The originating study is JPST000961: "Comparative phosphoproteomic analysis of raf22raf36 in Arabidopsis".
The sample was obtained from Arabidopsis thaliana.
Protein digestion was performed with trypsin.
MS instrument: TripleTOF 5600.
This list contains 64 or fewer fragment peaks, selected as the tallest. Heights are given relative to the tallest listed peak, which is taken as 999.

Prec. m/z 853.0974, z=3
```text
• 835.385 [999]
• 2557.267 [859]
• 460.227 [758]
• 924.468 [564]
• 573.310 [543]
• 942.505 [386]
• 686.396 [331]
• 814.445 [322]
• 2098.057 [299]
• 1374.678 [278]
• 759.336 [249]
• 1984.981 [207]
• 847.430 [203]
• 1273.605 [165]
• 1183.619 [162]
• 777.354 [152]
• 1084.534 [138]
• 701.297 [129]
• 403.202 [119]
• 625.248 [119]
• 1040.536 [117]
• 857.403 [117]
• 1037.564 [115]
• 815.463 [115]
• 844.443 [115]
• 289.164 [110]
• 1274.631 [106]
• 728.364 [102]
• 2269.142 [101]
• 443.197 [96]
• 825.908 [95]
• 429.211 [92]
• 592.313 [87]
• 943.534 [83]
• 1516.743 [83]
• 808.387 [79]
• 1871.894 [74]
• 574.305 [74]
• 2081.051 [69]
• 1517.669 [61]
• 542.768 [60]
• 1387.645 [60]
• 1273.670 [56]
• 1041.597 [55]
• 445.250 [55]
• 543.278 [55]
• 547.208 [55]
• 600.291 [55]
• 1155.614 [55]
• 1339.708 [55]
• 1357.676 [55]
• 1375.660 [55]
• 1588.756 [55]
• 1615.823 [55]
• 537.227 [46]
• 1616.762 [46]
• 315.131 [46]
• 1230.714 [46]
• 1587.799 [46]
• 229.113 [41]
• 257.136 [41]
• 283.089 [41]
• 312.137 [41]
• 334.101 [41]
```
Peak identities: y2 +NR (289.164); y3 +N (403.202); y4 +G (460.227); y5 +L (573.310); y6 +L (686.396); y7 +Q (814.445); y8 +Q (942.505); y9 +V (1041.597); y12 +TCE (1374.678); y14 +NV (1587.799); b7 (728.364); b8 +E (857.403); b8++ (429.211); b10 +IN (1084.534); b10++ (542.768); b11 +V (1183.619); b11++ (592.313); b13 +TC (1387.645); b15++ +EV (808.387); b17 +QQ (1871.894); b18 +L (1984.981); b19 +L (2098.057); b21 +GN (2269.142); y4-NH3 (443.197); y12-NH3 (1357.676); b19-NH3 (2081.051); b19-H2O++ (1040.536); a11 (1155.614); parent-NH3+++ (847.430); parent (2557.267); int. GQE (315.131)
Putative IDs:
1. GRDTLGQEINVTCEVQQLLGNNR - very high
Molecular formula: C104H177N35O38S | Monoisotopic mass: 2556.2714 Da | Share of listed intensity explained: 60% | Bond coverage: 14 of 22 | From protein: ATP synthase subunit beta, chloroplastic (atpB, P19366) | Species: Arabidopsis thaliana | Measured neutral mass: 2556.270 Da | Residues the ladder does not order: G1-Q7, T12-C13, N22-R23